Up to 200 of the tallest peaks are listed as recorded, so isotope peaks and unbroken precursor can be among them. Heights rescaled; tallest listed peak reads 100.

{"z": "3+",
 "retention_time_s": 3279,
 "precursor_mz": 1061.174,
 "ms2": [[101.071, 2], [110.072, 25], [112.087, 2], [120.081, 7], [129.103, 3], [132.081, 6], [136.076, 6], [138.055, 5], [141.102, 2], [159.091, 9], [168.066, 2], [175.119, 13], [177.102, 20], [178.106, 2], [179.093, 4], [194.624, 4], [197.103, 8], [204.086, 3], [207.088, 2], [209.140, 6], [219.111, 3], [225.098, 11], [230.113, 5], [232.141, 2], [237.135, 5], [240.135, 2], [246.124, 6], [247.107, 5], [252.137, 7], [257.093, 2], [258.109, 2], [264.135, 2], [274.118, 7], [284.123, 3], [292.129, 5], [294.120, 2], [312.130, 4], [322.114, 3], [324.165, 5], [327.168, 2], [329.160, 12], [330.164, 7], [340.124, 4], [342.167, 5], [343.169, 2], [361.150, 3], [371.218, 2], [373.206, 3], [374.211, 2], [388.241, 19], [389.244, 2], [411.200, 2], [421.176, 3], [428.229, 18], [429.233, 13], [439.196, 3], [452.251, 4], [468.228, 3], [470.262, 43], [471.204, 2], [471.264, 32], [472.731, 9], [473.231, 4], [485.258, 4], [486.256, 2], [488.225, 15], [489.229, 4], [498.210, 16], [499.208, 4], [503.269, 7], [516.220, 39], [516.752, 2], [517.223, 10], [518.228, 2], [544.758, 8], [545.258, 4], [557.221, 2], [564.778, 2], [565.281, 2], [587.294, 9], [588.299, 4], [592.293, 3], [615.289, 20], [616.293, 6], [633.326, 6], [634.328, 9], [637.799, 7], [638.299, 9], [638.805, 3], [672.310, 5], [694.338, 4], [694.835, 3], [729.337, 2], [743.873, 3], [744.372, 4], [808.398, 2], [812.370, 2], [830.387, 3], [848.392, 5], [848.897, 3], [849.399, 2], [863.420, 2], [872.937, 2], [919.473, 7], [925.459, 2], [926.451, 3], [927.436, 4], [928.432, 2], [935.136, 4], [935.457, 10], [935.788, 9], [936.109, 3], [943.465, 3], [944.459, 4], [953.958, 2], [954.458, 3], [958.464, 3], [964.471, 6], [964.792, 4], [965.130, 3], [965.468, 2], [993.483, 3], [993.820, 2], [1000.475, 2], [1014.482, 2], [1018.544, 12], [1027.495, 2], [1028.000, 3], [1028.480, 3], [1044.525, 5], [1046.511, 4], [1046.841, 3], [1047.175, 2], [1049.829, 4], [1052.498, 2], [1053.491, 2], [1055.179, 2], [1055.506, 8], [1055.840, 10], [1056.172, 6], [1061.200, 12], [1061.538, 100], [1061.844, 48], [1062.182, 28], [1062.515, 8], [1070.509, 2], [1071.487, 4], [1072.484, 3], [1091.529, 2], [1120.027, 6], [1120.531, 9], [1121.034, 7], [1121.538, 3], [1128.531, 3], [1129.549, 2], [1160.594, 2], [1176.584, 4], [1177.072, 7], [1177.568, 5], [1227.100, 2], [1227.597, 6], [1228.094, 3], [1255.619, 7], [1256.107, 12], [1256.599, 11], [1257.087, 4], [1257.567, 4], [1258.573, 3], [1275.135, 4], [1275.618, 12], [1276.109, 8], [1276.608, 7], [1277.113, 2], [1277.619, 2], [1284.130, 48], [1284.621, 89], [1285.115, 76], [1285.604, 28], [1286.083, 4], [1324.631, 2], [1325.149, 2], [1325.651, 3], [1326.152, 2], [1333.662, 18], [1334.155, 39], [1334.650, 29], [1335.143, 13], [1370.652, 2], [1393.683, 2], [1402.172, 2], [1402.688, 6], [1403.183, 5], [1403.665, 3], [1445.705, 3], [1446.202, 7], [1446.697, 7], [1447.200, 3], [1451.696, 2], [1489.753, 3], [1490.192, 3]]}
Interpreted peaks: [(175.12, "y1"), (388.24, "y3"), (194.62, "y3++"), (503.27, "y4"), (252.14, "y4++"), (944.46, "y9"), (472.73, "y9++"), (544.76, "y11++"), (637.80, "y12++"), (694.34, "y13++"), (743.87, "y14++"), (808.40, "y15++"), (953.96, "y17++"), (1027.50, "y18++"), (1091.53, "y19++"), (1120.03, "y20++"), (1176.58, "y21++"), (1227.10, "y22++"), (1255.62, "y23++"), (1284.13, "y24++"), (1333.66, "y25++"), (1402.17, "y26++"), (1445.71, "y27++"), (292.13, "b2"), (516.22, "b4"), (615.29, "b5"), (672.31, "b6"), (729.34, "b7"), (830.39, "b8"), (943.47, "b9"), (1000.48, "b10"), (1128.53, "b11"), (564.78, "b11++"), (1275.62, "b12"), (848.39, "b15++"), (954.46, "b17++"), (371.22, "y3-NH3"), (485.26, "y4-H2O"), (926.45, "y9-H2O"), (927.44, "y9-NH3"), (1070.51, "y11-H2O"), (1071.49, "y11-NH3"), (1257.57, "y12-NH3"), (1370.65, "y13-NH3"), (863.42, "y16-H2O++"), (1324.63, "y25-H2O++"), (1325.15, "y25-NH3++"), (1393.68, "y26-NH3++"), (274.12, "b2-H2O"), (361.15, "b3-H2O"), (498.21, "b4-H2O"), (812.37, "b8-H2O"), (925.46, "b9-H2O"), (177.10, "a1"), (264.14, "a2"), (488.23, "a4"), (587.29, "a5"), (1055.18, "parent-H2O+++"), (1055.51, "parent-NH3+++"), (197.10, "internal-SH-CO"), (207.09, "internal-SH-H2O"), (209.14, "internal-HV-CO"), (225.10, "internal-SH"), (230.11, "internal-AAS"), (237.14, "internal-HV"), (240.14, "internal-PAA"), (258.11, "internal-QE"), (294.12, "internal-SSH-H2O"), (312.13, "internal-SSH"), (324.17, "internal-SHV"), (327.17, "internal-SPAA"), (411.20, "internal-SSHV"), (439.20, "internal-QFY"), (470.26, "internal-QEVL"), (557.22, "internal-PAASDD"), (101.07, "Q immonium"), (110.07, "H immonium"), (112.09, "R-NH3 immonium"), (120.08, "F immonium"), (136.08, "Y immonium"), (159.09, "W immonium"), (178.11, "a1 iso1"), (389.24, "y3 iso1"), (473.23, "y9++ iso1"), (489.23, "a4 iso1"), (499.21, "b4-H2O iso1"), (517.22, "b4 iso1"), (518.23, "b4 iso2"), (545.26, "y11++ iso1"), (565.28, "b11++ iso1"), (588.30, "a5 iso1"), (616.29, "b5 iso1"), (638.30, "y12++ iso1"), (638.81, "y12++ iso2"), (694.84, "y13++ iso1"), (744.37, "y14++ iso1"), (848.90, "b15++ iso1"), (849.40, "b15++ iso2"), (928.43, "y9-NH3 iso1"), (1028.00, "y18++ iso1"), (1055.84, "parent-NH3+++ iso1"), (1056.17, "parent-NH3+++ iso2"), (1072.48, "y11-NH3 iso1"), (1120.53, "y20++ iso1"), (1121.03, "y20++ iso2"), (1121.54, "y20++ iso3"), (1227.60, "y22++ iso1"), (1228.09, "y22++ iso2"), (1258.57, "y12-NH3 iso1"), (1284.62, "y24++ iso1"), (1285.12, "y24++ iso2"), (1325.65, "y25-NH3++ iso1"), (1326.15, "y25-NH3++ iso2"), (1334.16, "y25++ iso1"), (1334.65, "y25++ iso2"), (1335.14, "y25++ iso3"), (1446.20, "y27++ iso1"), (1446.70, "y27++ iso2"), (1447.20, "y27++ iso3")]
ID: [+57.0215]-FSSHVGGTLGQFYQEVLWGSPAASDDGRR
Estimated probability: 0.65
Other possibilities: none
Neutral mass: 3180.500 Da

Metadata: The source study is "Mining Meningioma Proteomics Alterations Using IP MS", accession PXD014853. The sample was obtained from Homo sapiens. Cleavage enzyme: trypsin. MS2 spectra: HCD, acquired on Q Exactive.